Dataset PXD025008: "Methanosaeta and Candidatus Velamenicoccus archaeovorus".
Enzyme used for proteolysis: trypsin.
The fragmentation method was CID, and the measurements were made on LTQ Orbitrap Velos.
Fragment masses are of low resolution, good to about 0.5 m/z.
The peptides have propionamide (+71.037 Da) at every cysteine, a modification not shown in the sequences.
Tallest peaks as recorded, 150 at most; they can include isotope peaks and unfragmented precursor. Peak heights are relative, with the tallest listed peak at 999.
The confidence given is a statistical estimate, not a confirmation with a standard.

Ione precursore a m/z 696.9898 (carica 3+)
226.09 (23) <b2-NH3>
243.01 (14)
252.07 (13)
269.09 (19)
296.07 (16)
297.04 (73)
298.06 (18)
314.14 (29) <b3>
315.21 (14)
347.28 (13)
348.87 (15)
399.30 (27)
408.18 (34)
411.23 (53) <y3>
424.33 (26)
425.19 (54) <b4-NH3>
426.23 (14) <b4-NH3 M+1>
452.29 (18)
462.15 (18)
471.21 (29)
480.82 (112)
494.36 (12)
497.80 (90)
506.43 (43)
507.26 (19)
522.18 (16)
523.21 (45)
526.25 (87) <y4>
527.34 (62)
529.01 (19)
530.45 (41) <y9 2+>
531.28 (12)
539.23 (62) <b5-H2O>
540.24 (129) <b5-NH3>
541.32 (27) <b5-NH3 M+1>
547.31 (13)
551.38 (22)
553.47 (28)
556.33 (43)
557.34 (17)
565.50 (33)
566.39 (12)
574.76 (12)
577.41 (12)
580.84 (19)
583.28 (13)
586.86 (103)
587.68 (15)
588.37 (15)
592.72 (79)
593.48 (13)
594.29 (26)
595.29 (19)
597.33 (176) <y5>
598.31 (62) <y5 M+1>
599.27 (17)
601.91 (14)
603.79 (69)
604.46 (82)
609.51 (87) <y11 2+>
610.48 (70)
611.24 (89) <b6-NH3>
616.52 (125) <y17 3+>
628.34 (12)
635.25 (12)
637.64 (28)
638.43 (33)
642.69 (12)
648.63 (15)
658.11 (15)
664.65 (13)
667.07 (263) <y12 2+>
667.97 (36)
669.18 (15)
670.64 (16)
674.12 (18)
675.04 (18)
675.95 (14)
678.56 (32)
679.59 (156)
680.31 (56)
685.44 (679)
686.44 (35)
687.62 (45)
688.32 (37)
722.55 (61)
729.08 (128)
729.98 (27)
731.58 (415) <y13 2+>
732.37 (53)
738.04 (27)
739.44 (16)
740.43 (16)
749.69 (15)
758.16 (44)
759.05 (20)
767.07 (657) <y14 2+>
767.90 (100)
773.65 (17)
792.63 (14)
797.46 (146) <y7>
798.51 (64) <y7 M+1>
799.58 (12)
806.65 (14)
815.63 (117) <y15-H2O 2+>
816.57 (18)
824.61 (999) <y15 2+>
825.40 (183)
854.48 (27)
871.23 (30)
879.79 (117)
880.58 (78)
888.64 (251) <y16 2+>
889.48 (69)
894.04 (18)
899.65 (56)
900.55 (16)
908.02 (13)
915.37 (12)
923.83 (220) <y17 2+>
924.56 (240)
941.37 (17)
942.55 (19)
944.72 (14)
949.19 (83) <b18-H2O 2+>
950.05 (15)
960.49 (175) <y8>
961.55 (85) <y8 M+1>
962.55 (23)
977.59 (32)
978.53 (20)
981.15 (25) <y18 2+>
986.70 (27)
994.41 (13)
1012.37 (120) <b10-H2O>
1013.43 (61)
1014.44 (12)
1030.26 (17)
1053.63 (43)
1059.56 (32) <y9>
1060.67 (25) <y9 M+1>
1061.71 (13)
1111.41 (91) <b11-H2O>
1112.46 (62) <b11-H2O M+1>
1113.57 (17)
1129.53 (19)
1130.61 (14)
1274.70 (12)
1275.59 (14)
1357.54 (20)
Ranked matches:
- QNAQDAEDSAVYTVADHVR: confident
Modified residues: none; Elemental formula: C86H133N27O34; Error: -1.6 ppm; Share of listed intensity explained: 51%; Cleavages seen: 14 of 18; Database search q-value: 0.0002; Neutral mass: 2087.948 Da; Stretches of unproven order: S9-A10, T13-V14, H17-R19